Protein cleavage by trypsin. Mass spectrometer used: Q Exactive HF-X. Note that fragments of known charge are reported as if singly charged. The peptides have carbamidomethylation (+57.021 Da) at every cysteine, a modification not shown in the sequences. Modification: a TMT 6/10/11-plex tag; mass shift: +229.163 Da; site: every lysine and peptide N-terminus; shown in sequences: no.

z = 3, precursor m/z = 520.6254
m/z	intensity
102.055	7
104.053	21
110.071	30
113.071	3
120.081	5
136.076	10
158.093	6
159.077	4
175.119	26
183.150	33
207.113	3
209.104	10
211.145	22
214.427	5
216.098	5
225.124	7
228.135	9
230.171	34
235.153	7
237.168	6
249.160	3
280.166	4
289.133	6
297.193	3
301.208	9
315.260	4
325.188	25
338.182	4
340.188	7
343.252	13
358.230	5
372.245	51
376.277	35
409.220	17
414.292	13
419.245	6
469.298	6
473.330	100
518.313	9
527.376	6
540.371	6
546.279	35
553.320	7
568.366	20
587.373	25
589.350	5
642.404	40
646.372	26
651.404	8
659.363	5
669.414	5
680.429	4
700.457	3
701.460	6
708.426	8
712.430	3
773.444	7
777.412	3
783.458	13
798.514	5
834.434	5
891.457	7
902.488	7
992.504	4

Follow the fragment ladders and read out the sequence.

The precursor's neutral mass is 1558.854 Da, given m/z 520.6254 and charge 3+.

Series: y; read from: C-terminus; start: water plus a proton (19.018):
y1 175.119: +156.101 = R
y3 419.245: +244.126 = a gap that may be F + P, or L/I + M (this step gives no order)
y4 518.313: +99.068 = V
y5 589.350: +71.037 = A
y6 646.372: +57.022 = G
y7 777.412: +131.040 = M
y8 834.434: +57.022 = G
y9 891.457: +57.023 = G
y10 992.504: +101.047 = T
Beyond the last y ion, up to the whole peptide (MH+): 567.36 = an open gap

Here is the b series, read from the N-terminus and starting from a proton (1.007):
b1 301.208: +300.201 = A with the terminal +229.16
b2 372.245: +71.037 = A
b3 469.298: +97.053 = P
b4 568.366: +99.068 = V
b5 669.414: +101.048 = T
b 783.458: +114.044 = a gap consistent with N, or G + G

These singly charged ions give only part of the sequence: AAPVTGGMGAV[244.126]R.

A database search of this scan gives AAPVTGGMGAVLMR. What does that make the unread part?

Gap 244.126 -> LM (244.125)
Its calculated mass is 1558.853 Da, and the precursor gives 1558.854.

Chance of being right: 99%
Annotation: [(104.053, "M immonium"), (158.093, "y1-NH3"), (175.119, "y1"), (216.098, "int TGG"), (228.135, "int GAV"), (230.171, "tag ion"), (289.133, "y2-NH3"), (301.208, "b1"), (372.245, "b2"), (419.245, "y3"), (469.298, "b3"), (518.313, "y4"), (540.371, "a4"), (568.366, "b4"), (589.350, "y5"), (646.372, "y6"), (651.404, "b5-H2O"), (669.414, "b5"), (708.426, "b6-H2O"), (777.412, "y7"), (783.458, "b7"), (834.434, "y8"), (891.457, "y9"), (992.504, "y10")]